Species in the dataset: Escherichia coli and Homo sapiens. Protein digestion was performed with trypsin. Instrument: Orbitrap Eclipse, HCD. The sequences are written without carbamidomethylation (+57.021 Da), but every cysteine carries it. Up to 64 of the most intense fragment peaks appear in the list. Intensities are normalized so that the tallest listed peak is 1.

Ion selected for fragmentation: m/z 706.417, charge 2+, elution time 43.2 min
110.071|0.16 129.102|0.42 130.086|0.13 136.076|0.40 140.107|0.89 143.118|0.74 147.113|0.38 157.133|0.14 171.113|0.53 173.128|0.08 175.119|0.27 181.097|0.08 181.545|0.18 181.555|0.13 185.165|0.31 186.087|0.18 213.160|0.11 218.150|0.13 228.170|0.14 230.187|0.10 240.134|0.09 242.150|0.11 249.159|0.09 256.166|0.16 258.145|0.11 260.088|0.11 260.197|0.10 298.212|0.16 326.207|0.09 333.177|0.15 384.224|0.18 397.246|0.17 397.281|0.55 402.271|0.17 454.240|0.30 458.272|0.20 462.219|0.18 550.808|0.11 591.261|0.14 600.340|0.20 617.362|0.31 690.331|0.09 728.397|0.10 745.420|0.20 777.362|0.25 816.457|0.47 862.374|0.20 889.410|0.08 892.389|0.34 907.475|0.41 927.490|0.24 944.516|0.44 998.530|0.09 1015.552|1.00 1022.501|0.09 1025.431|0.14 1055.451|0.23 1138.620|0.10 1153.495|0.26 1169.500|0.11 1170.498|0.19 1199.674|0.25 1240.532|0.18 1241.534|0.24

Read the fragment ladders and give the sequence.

Precursor record: m/z 706.417 | charge 2+ | neutral mass 1410.819 Da.

Take water plus a proton (19.018) as the start and read the y series from the C-terminus:
y1 147.113: +128.095 = K
y2 218.150: +71.037 = A
y? 402.271: +184.121 = tentatively A + L/I, order unknown
y? 617.362: +215.091 = tentatively N + T, or Q + S, order unknown
y? 745.420: +128.058 = Q
y? 816.457: +71.037 = A
y? 944.516: +128.059 = Q
y? 1015.552: +71.036 = A
y? 1199.674: +184.122 = tentatively A + L/I, order unknown
From the final y ion to the whole peptide (MH+): 212.15 = tentatively L/I + V, order unknown

b ions, from the N-terminus, starting at a proton (1.007):
b2 213.160: +212.153 = tentatively L/I + V, order unknown
b? 397.281: +184.121 = tentatively A + L/I, order unknown

Combined: {212.153}{184.121}AQAQ{215.091}{184.121}AK. These steps give only the mass of each gap.

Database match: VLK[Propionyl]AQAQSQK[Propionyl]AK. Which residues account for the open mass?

VL accounts for the 212.153 gap (calc. 212.152).
K[Propionyl] accounts for the 184.121 gap (calc. 184.121).
SQ accounts for the 215.091 gap (calc. 215.091).
K[Propionyl] accounts for the 184.121 gap (calc. 184.121).
The whole peptide comes to 1410.819 Da, against 1410.819 measured.

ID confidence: 90%
Peak annotations: y9 at 1015.552 | b3 at 397.281 | y7 at 816.457 | y8 at 944.516 | y1-H2O at 129.102 | y1 at 147.113 | a2 at 185.165 | y5 at 617.362 | y10 at 1199.674 | y8-NH3 at 927.490 | y10^2 at 600.340 | y6 at 745.420 | int. K[Propionyl]AQ at 384.224 | y3 at 402.271 | y1-NH3 at 130.086 | y2 at 218.150 | b2 at 213.160 | y6-NH3 at 728.397 | y9-NH3 at 998.530